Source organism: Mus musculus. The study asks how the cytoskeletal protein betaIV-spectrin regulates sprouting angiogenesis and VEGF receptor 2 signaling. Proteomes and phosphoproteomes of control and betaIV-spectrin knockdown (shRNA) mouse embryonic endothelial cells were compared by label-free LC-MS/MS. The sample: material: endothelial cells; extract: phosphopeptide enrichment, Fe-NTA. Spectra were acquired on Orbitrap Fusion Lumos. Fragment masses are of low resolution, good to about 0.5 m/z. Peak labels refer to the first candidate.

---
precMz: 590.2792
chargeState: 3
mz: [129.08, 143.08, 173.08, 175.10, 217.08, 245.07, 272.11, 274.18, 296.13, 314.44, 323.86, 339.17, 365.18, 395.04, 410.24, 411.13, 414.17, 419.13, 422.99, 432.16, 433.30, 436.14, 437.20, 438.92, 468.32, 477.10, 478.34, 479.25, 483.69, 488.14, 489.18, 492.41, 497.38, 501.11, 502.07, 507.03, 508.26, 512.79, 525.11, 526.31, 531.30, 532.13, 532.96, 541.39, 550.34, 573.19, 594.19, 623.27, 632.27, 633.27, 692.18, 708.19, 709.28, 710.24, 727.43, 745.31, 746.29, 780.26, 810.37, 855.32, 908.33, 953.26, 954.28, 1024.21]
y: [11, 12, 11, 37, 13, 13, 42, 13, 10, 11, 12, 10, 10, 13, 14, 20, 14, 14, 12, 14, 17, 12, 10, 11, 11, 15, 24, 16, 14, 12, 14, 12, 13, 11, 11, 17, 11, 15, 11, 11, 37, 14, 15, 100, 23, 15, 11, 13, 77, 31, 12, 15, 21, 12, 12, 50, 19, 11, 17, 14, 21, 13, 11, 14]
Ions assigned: 175.10 (y1), 432.16 (y3), 531.30 (y4), 632.27 (y5), 745.31 (y6), 623.27 (b5), 953.26 (b8), 477.10 (b8²⁺), 512.79 (b9²⁺), 414.17 (y3-H2O), 339.17 (b3-H3PO4), 419.13 (b3-H2O), 410.24 (b4-H3PO4), 692.18 (b6-H2O), 411.13 (b7-H2O²⁺), 855.32 (b8-H3PO4), 468.32 (b8-H2O²⁺), 532.13 (y4 iso1), 633.27 (y5 iso1), 746.29 (y6 iso1)
Best hit: LRS[+79.9663]ADSENALTVQER
Estimated confidence: good, 95%
Other candidates: none found
Modified residues: phosphorylation on S3; Elemental formula: C68H118N23O30P; Mass error: +0.3 ppm; Explained intensity: 39%; Species: Mus musculus; Observed mass: 1767.816 Da